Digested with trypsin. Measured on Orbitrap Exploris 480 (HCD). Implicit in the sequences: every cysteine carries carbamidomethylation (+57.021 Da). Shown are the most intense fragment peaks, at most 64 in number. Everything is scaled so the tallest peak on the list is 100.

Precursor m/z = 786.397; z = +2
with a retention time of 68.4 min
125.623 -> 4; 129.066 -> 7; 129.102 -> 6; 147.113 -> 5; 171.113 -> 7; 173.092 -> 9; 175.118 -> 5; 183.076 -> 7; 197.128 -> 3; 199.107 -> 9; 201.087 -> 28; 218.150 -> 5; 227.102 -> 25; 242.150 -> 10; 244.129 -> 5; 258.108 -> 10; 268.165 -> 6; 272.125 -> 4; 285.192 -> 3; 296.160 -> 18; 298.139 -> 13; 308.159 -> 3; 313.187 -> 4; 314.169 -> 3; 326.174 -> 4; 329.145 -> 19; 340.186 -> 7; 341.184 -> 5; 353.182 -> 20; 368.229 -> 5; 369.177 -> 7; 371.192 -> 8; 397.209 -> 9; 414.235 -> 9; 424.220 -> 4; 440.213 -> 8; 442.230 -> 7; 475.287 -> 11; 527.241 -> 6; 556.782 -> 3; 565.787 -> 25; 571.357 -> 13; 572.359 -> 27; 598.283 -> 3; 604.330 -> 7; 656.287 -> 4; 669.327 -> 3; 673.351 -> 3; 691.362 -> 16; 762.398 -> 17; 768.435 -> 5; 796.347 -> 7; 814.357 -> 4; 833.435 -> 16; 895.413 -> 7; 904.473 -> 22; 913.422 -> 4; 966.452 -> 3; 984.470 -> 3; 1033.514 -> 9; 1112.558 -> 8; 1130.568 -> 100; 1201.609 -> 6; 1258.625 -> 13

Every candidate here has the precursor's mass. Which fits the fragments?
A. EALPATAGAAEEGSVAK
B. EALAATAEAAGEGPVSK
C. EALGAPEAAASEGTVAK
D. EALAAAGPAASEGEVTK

Choice C, EALGAPEAAASEGTVAK. Matches (b and y ions) = 5 for A, 5 for B, 17 for C and 4 for D.

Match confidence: confident
Labelled peaks: 147.113 is y(1), 218.150 is y(2), 475.287 is y(5), 604.330 is y(6), 691.362 is y(7), 762.398 is y(8), 833.435 is y(9), 904.473 is y(10), 1033.514 is y(11), 1130.568 is y(12), 565.787 is y(12)²⁺, 1201.609 is y(13), 1258.625 is y(14), 201.087 is b(2), 314.169 is b(3), 371.192 is b(4), 442.230 is b(5), 129.102 is y(1)-H2O, 673.351 is y(7)-H2O, 1112.558 is y(12)-H2O, 556.782 is y(12)-H2O²⁺, 183.076 is b(2)-H2O, 296.160 is b(3)-H2O, 353.182 is b(4)-H2O, 424.220 is b(5)-H2O, 173.092 is a(2), 414.235 is a(5), 129.066 is GA internal, 171.113 is LG internal, 199.107 is PE-CO internal, 227.102 is PE internal, 242.150 is ALG internal, 272.125 is EAA internal, 298.139 is APE internal, 313.187 is ALGA internal, 369.177 is APEA internal, 440.213 is PEAAA internal